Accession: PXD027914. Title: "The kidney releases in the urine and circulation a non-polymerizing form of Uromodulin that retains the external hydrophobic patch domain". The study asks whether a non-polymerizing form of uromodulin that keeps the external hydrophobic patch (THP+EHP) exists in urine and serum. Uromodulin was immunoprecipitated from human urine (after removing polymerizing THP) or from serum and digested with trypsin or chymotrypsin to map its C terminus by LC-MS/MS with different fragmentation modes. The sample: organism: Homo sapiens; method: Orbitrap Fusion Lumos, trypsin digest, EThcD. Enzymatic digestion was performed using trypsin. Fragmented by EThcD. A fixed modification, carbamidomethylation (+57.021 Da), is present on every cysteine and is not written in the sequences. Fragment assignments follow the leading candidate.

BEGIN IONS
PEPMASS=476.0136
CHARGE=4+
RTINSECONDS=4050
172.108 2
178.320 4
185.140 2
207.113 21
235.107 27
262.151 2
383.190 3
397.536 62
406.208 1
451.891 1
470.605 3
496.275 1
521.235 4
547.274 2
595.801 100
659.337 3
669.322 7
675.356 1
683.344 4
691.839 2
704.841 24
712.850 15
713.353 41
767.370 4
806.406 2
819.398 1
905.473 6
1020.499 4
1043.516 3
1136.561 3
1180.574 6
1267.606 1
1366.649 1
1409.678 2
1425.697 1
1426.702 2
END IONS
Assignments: 262.151 = y7+++ | 675.356 = y12-H2O++
Possible sequences:
1. VHLLAAYVYSLSHGDKK - possible, 60%
Observed mass: 1900.025 Da